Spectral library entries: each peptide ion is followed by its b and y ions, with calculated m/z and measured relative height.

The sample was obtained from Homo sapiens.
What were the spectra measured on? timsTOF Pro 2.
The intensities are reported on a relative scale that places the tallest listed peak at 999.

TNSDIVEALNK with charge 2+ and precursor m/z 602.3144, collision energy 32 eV
<pre>
216.098 = 478 b2
374.240 = 404 y3
418.157 = 323 b4
445.277 = 683 y4
574.320 = 397 y5
673.388 = 463 y6
759.352 = 771 b7
786.472 = 999 y7
901.499 = 287 y8
988.531 = 463 y9
1102.574 = 566 y10
</pre>

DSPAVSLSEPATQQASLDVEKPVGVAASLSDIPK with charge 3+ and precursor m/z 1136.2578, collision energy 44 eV
<pre>
371.156 = 452 b4
470.225 = 999 b5
472.277 = 690 y4
557.257 = 404 b6
670.341 = 535 b7
757.373 = 559 b8
805.462 = 613 y16++
886.415 = 369 b9
901.499 = 357 y9
1177.134 = 59 y23++
1261.179 = 600 y25++
1369.216 = 839 y27++
1469.274 = 672 y29++
1518.809 = 470 y30++
</pre>

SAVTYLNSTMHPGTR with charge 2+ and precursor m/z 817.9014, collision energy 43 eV
<pre>
258.145 = 629 b3
359.193 = 581 b4
430.241 = 423 y4
522.256 = 817 b5
567.300 = 859 y5
635.340 = 547 b6
698.340 = 442 y6
749.383 = 230 b7
799.388 = 230 y7
886.420 = 730 y8
1000.463 = 999 y9
1113.547 = 365 y10
1276.610 = 538 y11
1377.658 = 389 y12
</pre>

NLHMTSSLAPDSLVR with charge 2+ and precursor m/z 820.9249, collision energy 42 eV
<pre>
365.193 = 517 b3
496.234 = 678 b4
589.330 = 999 y5
684.313 = 699 b6
686.383 = 559 y6
757.420 = 307 y7
870.504 = 950 y8
957.536 = 363 y9
1044.568 = 601 y10
1145.616 = 189 y11
1276.657 = 196 y12
</pre>

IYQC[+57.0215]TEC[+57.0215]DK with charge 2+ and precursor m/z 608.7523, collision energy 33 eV
<pre>
422.170 = 630 y3
551.213 = 999 y4
652.261 = 133 y5
795.334 = 363 b6
812.291 = 400 y6
940.350 = 230 y7
1103.413 = 466 y8
</pre>

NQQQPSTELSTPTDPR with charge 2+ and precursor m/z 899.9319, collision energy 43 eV
<pre>
371.167 = 824 b3
585.299 = 683 y5
596.279 = 999 b5
773.379 = 754 y7
886.463 = 430 y8
1214.565 = 648 b11
1300.638 = 692 y12
</pre>

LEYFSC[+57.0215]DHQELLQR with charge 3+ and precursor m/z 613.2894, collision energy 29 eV
<pre>
406.197 = 403 b3
416.262 = 81 y3
462.257 = 495 y7++
529.346 = 214 y4
599.785 = 495 y9++
643.301 = 919 y10++
658.388 = 101 y5
716.836 = 983 y11++
786.447 = 612 y6
798.367 = 999 y12++
862.888 = 439 y13++
923.506 = 439 y7
1198.563 = 153 y9
1285.595 = 157 y10
1422.599 = 230 b11
</pre>

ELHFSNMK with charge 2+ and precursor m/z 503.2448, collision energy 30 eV
<pre>
380.193 = 737 b3
479.228 = 480 y4
527.261 = 891 b4
626.297 = 999 y5
728.336 = 462 b6
763.356 = 468 y6
</pre>

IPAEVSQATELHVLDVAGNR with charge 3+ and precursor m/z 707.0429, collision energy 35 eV
<pre>
289.162 = 523 y2
411.224 = 466 b4
417.220 = 701 y4
490.767 = 167 y9++
516.289 = 481 y5
631.316 = 999 y6
697.873 = 492 y13++
744.400 = 994 y7
796.420 = 120 b8
802.420 = 345 b15++
805.418 = 403 y15++
843.468 = 471 y8
919.474 = 617 y17++
954.992 = 466 y18++
980.527 = 272 y9
1093.611 = 288 y10
</pre>